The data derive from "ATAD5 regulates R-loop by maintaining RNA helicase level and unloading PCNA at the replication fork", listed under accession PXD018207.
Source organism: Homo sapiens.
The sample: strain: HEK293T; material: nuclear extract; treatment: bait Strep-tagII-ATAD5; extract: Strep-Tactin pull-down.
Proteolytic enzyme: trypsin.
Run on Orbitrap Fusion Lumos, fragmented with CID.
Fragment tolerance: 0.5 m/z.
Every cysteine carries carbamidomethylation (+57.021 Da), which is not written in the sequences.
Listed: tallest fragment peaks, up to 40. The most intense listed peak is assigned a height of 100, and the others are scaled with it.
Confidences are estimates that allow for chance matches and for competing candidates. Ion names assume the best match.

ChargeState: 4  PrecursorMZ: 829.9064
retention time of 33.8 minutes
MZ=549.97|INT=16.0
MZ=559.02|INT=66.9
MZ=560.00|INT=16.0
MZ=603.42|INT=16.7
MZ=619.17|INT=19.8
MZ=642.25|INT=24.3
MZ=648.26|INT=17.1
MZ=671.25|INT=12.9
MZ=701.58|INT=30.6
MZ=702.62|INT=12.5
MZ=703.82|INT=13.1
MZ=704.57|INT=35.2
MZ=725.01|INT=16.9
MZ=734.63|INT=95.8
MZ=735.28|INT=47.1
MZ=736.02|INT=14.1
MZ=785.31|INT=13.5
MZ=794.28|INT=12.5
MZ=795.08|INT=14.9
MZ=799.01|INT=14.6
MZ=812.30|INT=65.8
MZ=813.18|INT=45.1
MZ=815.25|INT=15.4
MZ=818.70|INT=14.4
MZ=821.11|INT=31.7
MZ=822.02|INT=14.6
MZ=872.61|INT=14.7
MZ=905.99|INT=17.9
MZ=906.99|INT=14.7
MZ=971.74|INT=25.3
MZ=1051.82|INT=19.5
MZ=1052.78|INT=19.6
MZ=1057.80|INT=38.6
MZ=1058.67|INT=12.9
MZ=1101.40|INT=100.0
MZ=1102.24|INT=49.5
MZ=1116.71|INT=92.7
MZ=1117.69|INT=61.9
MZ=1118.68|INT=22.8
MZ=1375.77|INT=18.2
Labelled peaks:
| m/z | ion |
|---|---|
| 603.42 | y5 |
| 1116.71 | y10 |
| 559.02 | y10(2+) |
| 1375.77 | y12 +CV |
| 703.82 | b12(2+) |
| 971.74 | b17(2+) |
| 648.26 | b17(3+) |
| 1051.82 | b18(2+) +C |
| 701.58 | b18(3+) |
| 1101.40 | b19(2+) +V |
| 734.63 | b19(3+) |
| 872.61 | b23(3+) |
| 1057.80 | b28(3+) |
| 1117.69 | y10 iso1 |
Sequence: SHKENKVEEIPDSTM[Oxidation]SICVPSETVDEIVK
Probability correct: 90%
Not ruled out: none
Monoisotopic mass: 3315.5850 Da
Precursor mass error: +3.5 ppm
Cleavages seen: 7 of 28
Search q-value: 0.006